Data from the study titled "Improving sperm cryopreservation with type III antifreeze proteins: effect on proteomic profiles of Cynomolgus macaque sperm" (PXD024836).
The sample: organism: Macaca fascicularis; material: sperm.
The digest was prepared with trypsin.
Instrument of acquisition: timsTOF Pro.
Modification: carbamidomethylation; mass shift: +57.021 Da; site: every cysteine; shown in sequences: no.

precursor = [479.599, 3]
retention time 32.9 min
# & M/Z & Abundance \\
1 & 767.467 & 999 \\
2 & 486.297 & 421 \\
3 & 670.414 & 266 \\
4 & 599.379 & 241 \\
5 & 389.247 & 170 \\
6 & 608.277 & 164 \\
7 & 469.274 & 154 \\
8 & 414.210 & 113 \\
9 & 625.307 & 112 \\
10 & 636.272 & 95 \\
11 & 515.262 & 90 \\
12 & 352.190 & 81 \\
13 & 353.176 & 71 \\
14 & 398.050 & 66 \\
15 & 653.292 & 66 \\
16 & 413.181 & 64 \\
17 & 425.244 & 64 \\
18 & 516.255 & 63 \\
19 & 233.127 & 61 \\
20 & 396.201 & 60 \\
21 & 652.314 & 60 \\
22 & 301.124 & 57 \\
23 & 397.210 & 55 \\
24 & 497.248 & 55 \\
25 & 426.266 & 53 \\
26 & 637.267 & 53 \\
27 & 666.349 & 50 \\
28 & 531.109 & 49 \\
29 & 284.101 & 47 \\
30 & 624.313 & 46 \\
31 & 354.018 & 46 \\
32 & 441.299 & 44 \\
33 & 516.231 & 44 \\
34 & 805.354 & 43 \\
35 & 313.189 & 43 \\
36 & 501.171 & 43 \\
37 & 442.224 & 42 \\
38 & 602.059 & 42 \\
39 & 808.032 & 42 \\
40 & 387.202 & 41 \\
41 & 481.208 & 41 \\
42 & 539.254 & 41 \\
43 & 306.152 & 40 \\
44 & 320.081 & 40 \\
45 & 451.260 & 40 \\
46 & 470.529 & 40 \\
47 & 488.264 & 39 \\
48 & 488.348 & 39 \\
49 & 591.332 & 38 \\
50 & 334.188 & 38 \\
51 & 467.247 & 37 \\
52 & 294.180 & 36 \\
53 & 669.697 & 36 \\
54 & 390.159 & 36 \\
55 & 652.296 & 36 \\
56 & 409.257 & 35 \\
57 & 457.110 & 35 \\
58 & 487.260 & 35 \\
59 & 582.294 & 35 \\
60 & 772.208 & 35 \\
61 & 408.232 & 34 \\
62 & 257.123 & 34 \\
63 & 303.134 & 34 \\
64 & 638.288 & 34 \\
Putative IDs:
1) QQLYHPALPTLR (prob. 0.99)
Mods: none
Chemical formula: C66H105N19O17
Intensity explained: 55%
Residues whose order the peaks leave open: L3-H5, T10-R12
Peak assignments: b2 = 257.123; YH internal = 301.124; HPA internal = 306.152; b3-H2O = 352.190; b3-NH3 = 353.176; y3 = 389.247; LYH internal = 414.210; b8-H2O 2+ = 467.247; y4-NH3 = 469.274; y4 = 486.297; b4-NH3 = 516.231; b9-NH3 2+ = 516.255; y5 = 599.379; b5-H2O = 652.314; b5-NH3 = 653.292; y6 = 670.414; y7 = 767.467